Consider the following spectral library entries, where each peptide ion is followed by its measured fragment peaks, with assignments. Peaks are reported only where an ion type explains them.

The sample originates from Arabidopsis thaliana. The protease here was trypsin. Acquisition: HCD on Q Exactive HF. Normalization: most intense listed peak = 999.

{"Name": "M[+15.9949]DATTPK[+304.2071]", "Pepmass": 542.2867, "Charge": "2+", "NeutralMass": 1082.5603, "peaks": {"173.092": [23, "AT internal"], "199.071": [97, "b2-CH4SO"], "235.075": [16, "a2"], "245.059": [40, "b2-H2O"], "263.070": [449, "b2"], "270.109": [185, "b3-CH4SO"], "305.214": [59, "cleaved tag"], "316.096": [44, "b3-H2O"], "334.107": [360, "b3"], "371.158": [26, "b4-CH4SO"], "417.143": [87, "b4-H2O"], "435.154": [41, "b4"], "451.320": [225, "y1"], "518.192": [19, "b5-H2O"], "548.373": [999, "y2"], "631.411": [24, "y3-H2O"], "649.420": [122, "y3"], "750.468": [90, "y4"], "821.502": [27, "y5"]}}
Est. probability: 0.99

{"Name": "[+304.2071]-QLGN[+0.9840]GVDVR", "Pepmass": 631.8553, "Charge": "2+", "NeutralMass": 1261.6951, "peaks": {"101.072": [25, "imm Q"], "112.087": [63, "imm R-NH3"], "158.093": [104, "y1-NH3"], "175.119": [617, "y1"], "257.161": [61, "y2-NH3"], "274.187": [999, "y2"], "305.214": [133, "cleaved tag"], "405.279": [30, "a1"], "433.273": [130, "b1"], "545.305": [238, "y5"], "546.357": [38, "b2"], "718.406": [67, "b4"], "775.426": [50, "b5"], "830.439": [25, "y8"], "989.522": [98, "b7"]}}
Est. probability: 0.98